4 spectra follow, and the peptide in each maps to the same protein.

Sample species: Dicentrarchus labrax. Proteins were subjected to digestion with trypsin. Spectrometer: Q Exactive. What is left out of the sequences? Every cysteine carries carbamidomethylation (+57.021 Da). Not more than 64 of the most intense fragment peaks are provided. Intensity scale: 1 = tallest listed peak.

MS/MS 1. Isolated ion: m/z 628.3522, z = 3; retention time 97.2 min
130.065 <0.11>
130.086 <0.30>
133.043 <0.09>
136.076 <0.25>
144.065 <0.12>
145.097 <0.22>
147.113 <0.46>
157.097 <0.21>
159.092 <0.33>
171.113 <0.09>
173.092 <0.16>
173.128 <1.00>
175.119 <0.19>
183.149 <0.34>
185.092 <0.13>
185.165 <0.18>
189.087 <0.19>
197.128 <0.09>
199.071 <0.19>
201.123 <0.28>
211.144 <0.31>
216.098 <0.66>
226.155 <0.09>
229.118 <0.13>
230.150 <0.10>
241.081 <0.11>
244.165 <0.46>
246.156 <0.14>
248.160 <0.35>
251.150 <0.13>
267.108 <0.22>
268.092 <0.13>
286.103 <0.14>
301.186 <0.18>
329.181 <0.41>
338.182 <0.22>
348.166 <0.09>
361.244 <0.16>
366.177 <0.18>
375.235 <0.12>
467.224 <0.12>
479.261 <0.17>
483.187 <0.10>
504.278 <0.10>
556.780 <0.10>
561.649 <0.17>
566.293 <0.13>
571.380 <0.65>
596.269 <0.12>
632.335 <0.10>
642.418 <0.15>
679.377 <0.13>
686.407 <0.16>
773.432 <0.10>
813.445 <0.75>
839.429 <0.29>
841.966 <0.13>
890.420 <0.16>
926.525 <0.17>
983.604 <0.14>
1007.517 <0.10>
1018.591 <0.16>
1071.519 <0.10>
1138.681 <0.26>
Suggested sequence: TVHEVLWGFKDPLLTK
Probability: 0.99
Matched peaks: 147.113 [y1 +K]; 248.160 [y2 +T]; 361.244 [y3 +L]; 571.380 [y5 +PL]; 686.407 [y6 +D]; 1018.591 [y9 +GFK]; 773.432 [y13^2]; 841.966 [y14^2 +H]; 561.649 [y14^3]; 201.123 [b2 +TV]; 338.182 [b3 +H]; 467.224 [b4 +E]; 566.293 [b5 +V]; 679.377 [b6 +L]; 130.086 [y1-NH3]; 230.150 [y2-H2O]; 173.128 [a2]; 348.166 [internal VHE-H2O]; 366.177 [internal VHE]; 479.261 [internal HEVL]; 159.092 [immonium W]

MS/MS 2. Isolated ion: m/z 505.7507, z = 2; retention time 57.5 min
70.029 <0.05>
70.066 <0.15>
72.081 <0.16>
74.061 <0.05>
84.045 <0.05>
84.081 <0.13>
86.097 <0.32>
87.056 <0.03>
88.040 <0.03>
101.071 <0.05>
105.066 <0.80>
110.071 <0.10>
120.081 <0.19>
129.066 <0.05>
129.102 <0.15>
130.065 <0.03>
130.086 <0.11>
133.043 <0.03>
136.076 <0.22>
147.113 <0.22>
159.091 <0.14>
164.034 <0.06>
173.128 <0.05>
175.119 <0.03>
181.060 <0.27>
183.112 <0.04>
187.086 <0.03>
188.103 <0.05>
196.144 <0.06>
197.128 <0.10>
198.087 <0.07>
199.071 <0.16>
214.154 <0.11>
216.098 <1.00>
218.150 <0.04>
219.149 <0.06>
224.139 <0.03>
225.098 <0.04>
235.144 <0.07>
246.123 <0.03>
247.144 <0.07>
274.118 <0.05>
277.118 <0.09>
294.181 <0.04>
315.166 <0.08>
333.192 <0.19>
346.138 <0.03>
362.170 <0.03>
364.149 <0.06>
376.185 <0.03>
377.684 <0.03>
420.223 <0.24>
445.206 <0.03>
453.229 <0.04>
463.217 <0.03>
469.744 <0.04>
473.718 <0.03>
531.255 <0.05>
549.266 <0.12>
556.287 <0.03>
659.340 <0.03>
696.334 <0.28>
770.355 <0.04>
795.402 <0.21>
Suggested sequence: SQVFESWK
Probability: 0.99
Matched peaks: 147.113 [y1 +K]; 333.192 [y2 +W]; 420.223 [y3 +S]; 549.266 [y4 +E]; 696.334 [y5 +F]; 795.402 [y6 +V]; 216.098 [b2 +SQ]; 315.166 [b3 +V]; 129.102 [y1-H2O]; 130.086 [y1-NH3]; 531.255 [y4-H2O]; 453.229 [y7-H2O^2]; 198.087 [b2-H2O]; 199.071 [b2-NH3]; 445.206 [b4-NH3]; 188.103 [a2]; 219.149 [internal VF-CO]; 246.123 [internal SW-CO]; 247.144 [internal VF]; 274.118 [internal SW]; 277.118 [internal FE]; 346.138 [internal FES-H2O]; 364.149 [internal FES]; 376.185 [internal VFE]; 463.217 [internal VFES]; 72.081 [immonium V]; 84.045 [immonium E-H2O]; 84.081 [immonium K-NH3]; 101.071 [immonium Q]; 120.081 [immonium F]; 159.091 [immonium W]

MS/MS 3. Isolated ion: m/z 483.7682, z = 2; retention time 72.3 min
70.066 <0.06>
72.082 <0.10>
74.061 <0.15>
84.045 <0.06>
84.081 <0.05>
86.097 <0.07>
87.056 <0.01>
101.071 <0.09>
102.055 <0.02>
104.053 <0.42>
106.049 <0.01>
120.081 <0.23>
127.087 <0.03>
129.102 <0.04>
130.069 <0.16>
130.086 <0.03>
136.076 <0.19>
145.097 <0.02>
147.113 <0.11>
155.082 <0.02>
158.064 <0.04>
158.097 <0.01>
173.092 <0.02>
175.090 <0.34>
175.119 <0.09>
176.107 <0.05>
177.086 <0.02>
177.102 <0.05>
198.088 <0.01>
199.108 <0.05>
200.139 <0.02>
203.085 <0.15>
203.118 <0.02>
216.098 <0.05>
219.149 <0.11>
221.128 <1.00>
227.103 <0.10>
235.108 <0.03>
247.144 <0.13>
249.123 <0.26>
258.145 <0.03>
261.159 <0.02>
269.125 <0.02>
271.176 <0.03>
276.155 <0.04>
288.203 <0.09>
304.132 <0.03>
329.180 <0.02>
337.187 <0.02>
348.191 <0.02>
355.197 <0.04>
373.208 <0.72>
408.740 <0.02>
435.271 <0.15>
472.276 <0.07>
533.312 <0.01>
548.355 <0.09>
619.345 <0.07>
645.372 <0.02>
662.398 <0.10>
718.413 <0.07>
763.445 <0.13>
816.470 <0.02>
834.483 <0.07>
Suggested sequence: TFVFVPEK
Probability: 0.99
Matched peaks: 147.113 [y1 +K]; 276.155 [y2 +E]; 373.208 [y3 +P]; 472.276 [y4 +V]; 619.345 [y5 +F]; 718.413 [y6 +V]; 249.123 [b2 +TF]; 348.191 [b3 +V]; 129.102 [y1-H2O]; 130.086 [y1-NH3]; 258.145 [y2-H2O]; 355.197 [y3-H2O]; 74.061 [a1]; 221.128 [a2]; 199.108 [internal PE-CO]; 219.149 [internal FV-CO]; 227.103 [internal PE]; 247.144 [internal FV]; 70.066 [immonium P]; 72.082 [immonium V]; 84.045 [immonium E-H2O]; 84.081 [immonium K-NH3]; 102.055 [immonium E]; 120.081 [immonium F]

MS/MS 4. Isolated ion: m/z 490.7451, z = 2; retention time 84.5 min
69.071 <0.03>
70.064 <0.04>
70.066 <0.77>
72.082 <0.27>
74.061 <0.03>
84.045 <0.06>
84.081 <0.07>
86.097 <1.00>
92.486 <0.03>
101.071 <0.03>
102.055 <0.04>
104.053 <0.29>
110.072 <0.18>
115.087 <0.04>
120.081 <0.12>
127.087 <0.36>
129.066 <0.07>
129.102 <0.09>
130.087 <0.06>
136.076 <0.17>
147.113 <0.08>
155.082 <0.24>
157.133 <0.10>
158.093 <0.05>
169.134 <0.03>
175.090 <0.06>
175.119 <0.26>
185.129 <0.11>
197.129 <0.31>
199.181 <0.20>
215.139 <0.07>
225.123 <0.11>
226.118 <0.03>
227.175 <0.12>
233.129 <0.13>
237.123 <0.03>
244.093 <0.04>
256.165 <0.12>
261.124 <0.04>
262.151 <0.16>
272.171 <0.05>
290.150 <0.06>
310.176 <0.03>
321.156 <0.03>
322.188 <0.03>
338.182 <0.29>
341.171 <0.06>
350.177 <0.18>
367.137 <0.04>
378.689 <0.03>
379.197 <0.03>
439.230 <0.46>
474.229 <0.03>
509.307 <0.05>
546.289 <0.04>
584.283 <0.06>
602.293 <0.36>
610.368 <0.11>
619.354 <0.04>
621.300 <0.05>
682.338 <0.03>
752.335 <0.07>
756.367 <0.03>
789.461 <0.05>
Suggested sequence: (pyro)-QIGPYTYR
Probability: 0.99
Matched peaks: 175.119 [y1 +R]; 338.182 [y2 +Y]; 439.230 [y3 +T]; 602.293 [y4 +Y]; 350.177 [y5^2 +P]; 756.367 [y6 +G]; 378.689 [y6^2]; 225.123 [b2 +(pyro)-QI]; 379.197 [b4 +GP]; 158.093 [y1-NH3]; 321.156 [y2-NH3]; 584.283 [y4-H2O]; 341.171 [y5-H2O^2]; 84.045 [a1]; 197.129 [a2]; 127.087 [internal GP-CO]; 155.082 [internal GP]; 233.129 [internal PY-CO]; 261.124 [internal PY]; 70.066 [immonium P]; 74.061 [immonium T]; 86.097 [immonium L/I]; 101.071 [immonium Q]; 136.076 [immonium Y]

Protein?
Lysosome membrane protein 2 (scarb2a, A0A8C4DEG6).

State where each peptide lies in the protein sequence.
SQVFESWK (49-56), QIGPYTYR (87-94), TFVFVPEK (118-125), TVHEVLWGFKDPLLTK (176-191).

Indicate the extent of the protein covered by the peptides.
The peptides cover 40 of the 530 residues, i.e. 8%.